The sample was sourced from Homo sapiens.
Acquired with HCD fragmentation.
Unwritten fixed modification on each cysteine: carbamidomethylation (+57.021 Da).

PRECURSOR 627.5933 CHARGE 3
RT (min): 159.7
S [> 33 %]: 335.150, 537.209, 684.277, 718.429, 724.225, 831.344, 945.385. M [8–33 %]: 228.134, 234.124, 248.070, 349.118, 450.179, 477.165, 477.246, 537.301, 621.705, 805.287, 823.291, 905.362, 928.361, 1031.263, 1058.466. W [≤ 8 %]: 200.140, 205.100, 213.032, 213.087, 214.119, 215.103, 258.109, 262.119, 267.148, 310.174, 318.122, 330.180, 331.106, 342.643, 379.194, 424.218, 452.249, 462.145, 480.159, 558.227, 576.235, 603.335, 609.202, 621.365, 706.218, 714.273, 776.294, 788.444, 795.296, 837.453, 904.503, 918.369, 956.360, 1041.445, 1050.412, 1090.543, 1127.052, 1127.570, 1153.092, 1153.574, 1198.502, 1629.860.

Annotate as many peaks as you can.
- 200.14: internal LN-CO
- 215.10: internal DV
- 228.13: internal LN
- 234.12: internal NF-CO
- 248.07: b2
- 262.12: internal NF
- 318.12: y2-NH3
- 331.11: b3-H2O
- 335.15: y2
- 342.64: y5 2+
- 349.12: b3
- 450.18: y3
- 462.15: b4-H2O
- 477.17: internal TMED
- 480.16: b4
- 537.21: y4
- 609.20: b5
- 684.28: y5
- 706.22: b6-H2O
- 724.23: b6
- 795.30: a7
- 805.29: b7-H2O
- 823.29: b7
- 831.34: y6
- 918.37: b8-H2O
- 928.36: y7-NH3
- 945.39: y7
- 1041.45: y8-NH3
- 1050.41: b9
- 1058.47: y8

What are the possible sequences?
SCTMEDVLNFFSDCR
Est. probability: 99%